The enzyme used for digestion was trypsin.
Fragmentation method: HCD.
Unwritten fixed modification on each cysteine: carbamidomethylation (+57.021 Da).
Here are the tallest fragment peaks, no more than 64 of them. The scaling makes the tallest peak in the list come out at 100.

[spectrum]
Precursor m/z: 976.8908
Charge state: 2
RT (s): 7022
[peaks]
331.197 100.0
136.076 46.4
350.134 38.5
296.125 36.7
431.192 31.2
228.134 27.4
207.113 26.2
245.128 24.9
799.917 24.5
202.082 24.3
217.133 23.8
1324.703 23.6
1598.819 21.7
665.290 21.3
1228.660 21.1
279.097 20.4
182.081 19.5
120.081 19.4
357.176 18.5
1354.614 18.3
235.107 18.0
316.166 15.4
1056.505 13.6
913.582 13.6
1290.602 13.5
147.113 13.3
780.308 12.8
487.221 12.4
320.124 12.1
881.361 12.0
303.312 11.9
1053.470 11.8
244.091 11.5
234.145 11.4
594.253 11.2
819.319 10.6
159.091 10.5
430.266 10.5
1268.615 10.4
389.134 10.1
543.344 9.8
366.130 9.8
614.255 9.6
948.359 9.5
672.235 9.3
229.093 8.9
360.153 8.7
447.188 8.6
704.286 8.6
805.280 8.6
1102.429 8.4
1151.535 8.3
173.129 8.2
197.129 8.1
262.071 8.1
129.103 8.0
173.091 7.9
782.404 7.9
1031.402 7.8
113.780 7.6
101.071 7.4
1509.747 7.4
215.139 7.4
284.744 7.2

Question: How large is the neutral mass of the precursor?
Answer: Evaluating 2 × (m/z − 1.00728) gives 1951.767 Da.

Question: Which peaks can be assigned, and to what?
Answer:
  182.08 y1 +Y
  296.13 y2 +N
  235.11 b2 +SF
  350.13 b3 +D
  447.19 b4 +P
  594.25 b5 +F
  665.29 b6 +A
  780.31 b7 +D
  881.36 b8 +T
  279.10 y2-NH3
  366.13 y3-NH3
  207.11 a2
  316.17 int(PFA)
  360.15 int(FDP)
  431.19 int(DPFA)
  120.08 imm. F
  136.08 imm. Y

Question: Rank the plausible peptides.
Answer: {"SFDPFADTGDDETATSNY": "confident"}

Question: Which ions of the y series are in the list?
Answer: y1 and y2.

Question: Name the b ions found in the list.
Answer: b2, b3, b4, b5, b6, b7 and b8.